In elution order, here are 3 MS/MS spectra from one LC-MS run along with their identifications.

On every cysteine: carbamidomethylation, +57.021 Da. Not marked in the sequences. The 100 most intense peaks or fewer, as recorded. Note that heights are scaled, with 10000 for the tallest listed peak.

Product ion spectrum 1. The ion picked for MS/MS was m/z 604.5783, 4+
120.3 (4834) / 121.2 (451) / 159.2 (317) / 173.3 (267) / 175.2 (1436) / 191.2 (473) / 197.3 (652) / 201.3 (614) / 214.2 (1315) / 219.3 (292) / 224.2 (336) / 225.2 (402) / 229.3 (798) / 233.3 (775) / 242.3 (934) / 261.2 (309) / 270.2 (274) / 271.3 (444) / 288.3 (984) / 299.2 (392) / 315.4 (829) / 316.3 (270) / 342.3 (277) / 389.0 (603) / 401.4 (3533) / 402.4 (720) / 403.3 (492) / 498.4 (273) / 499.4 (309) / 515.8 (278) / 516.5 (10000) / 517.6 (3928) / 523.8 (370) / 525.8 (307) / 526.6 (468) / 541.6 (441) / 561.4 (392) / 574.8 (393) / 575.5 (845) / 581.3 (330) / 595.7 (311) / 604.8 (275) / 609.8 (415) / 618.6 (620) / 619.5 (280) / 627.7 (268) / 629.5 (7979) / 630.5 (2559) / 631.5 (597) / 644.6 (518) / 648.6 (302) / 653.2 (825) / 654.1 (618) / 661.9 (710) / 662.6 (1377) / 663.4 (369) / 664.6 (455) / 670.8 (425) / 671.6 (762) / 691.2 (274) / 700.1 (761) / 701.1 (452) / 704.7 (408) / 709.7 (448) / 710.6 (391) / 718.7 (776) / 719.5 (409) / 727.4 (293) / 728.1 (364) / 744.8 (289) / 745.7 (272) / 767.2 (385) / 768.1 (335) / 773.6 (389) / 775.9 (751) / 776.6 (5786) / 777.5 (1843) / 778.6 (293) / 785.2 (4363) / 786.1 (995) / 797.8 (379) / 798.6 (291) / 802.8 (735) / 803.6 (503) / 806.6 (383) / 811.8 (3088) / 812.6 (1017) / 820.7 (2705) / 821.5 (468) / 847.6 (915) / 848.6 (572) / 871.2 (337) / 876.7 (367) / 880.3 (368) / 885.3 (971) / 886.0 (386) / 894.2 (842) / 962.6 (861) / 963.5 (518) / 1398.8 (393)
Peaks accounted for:
175.2  y1
288.3  y2
401.4  y3
516.5  y4
629.5  y5
315.4  y5^2
776.6  y6
847.6  y7
962.6  y8
242.3  b2
299.2  b3
581.3  b6
785.2  b15^2
820.7  b16^2
894.2  b17^2
270.2  y2-H2O
498.4  y4-H2O
499.4  y4-NH3
224.2  b2-H2O
225.2  b2-NH3
811.8  b16-H2O^2
885.3  b17-H2O^2
214.2  a2
120.3  imm F
402.4  y3+i
517.6  y4+i
630.5  y5+i
777.5  y6+i
848.6  y7+i
963.5  y8+i
Assignment: QLGPGKKNDEVSSLDAFLDLIR
Estimated confidence: almost certain, 99%
Close rivals: none found
Backbone bonds with an ion: 11 of 21
Protein's organism: Mus musculus

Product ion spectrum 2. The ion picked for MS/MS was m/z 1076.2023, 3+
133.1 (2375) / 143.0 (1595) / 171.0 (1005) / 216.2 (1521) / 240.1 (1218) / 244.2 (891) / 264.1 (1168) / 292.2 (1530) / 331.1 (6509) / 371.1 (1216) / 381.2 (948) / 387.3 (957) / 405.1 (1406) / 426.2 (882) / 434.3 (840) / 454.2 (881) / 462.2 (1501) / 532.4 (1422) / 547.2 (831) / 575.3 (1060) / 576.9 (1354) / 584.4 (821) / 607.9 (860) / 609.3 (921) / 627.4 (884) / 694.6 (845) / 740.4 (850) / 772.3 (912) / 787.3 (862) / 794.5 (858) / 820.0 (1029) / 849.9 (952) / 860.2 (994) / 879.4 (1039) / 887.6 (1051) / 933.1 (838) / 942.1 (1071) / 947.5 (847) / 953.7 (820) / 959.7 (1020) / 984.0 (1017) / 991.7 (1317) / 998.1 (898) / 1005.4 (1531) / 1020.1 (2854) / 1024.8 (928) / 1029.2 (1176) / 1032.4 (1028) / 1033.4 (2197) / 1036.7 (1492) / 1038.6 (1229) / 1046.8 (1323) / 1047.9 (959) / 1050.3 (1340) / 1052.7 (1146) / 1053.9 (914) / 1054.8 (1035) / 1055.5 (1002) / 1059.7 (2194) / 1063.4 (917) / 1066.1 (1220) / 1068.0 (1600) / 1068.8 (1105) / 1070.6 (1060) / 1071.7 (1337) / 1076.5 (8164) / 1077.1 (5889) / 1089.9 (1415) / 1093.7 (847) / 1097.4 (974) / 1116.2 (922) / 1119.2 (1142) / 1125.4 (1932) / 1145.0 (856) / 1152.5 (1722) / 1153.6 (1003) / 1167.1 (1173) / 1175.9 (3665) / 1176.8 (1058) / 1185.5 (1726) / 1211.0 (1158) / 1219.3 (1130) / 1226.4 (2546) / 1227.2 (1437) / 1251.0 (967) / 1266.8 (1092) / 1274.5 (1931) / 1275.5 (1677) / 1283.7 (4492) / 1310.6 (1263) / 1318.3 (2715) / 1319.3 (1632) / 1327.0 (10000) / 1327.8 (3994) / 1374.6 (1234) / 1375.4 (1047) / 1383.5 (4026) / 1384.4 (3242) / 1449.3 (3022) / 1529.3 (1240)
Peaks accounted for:
381.2  y3
740.4  y6
887.6  y7
1152.5  y9
576.9  y9^2
933.1  y15^2
1033.4  y17^2
1089.9  y18^2
1125.4  y19^2
1175.9  y20^2
1226.4  y21^2
1327.0  y23^2
1383.5  y24^2
171.0  b2
331.1  b3
462.2  b4
575.3  b5
143.0  a2
1153.6  y9+i
Assignment: AVCMLSNTTAIAEAWARLDHKFDLMYAK
Estimated confidence: almost certain, 98%
Close rivals: none found
Backbone bonds with an ion: 14 of 27

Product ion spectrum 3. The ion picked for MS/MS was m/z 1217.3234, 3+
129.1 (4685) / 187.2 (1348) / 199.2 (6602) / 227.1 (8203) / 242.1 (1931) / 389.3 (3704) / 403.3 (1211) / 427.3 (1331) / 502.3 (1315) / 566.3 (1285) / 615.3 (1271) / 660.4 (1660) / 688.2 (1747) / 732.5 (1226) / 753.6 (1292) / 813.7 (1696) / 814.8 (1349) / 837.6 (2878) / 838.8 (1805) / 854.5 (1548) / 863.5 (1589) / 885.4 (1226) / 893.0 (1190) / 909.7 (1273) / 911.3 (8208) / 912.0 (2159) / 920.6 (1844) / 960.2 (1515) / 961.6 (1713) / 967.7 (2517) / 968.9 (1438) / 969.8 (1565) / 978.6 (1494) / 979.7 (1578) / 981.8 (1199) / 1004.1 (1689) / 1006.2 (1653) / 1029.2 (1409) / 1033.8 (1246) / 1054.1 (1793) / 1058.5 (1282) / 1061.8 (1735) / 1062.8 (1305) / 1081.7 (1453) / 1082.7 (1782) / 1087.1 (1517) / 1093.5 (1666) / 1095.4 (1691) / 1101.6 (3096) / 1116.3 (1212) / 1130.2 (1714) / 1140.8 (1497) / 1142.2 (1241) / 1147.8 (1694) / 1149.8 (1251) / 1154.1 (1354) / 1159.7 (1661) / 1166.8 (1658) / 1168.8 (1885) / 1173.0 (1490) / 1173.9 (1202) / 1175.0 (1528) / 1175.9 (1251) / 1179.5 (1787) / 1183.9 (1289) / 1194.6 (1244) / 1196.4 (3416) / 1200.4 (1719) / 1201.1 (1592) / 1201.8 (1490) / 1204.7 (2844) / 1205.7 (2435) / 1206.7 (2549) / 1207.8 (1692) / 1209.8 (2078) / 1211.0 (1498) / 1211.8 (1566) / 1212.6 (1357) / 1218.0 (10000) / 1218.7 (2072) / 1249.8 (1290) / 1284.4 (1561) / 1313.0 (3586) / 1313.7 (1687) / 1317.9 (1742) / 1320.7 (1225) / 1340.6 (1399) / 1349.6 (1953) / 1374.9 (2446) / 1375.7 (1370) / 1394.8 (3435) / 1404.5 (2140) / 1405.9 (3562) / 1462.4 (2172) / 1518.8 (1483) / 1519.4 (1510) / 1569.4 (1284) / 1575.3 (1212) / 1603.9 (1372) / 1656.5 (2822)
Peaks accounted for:
389.3  y3
502.3  y4
1204.7  y10
1317.9  y11
911.3  y16^2
967.7  y17^2
1101.6  y20^2
1284.4  y24^2
1313.0  y25^2
1142.2  y32^3
227.1  b2
427.3  b4
863.5  b8
1603.9  b16
1404.5  b27^2
969.8  b28^3
1575.3  b30^2
199.2  a2
1205.7  y10+i
Assignment: LIISSDYAYGATGHPGIIPPHATLVFDVELLKLE
Estimated confidence: almost certain, 99%
Close rivals: none found
Backbone bonds with an ion: 15 of 33
Protein's organism: Mus musculus

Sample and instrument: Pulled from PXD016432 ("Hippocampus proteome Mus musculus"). The sample derives from Mus musculus. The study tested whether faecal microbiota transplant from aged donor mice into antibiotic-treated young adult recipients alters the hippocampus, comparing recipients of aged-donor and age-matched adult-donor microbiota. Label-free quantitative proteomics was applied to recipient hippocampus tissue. The digesting enzyme was trypsin. These are HCD spectra acquired on Orbitrap Fusion ETD. Expect fragment mass errors of up to 0.5 m/z.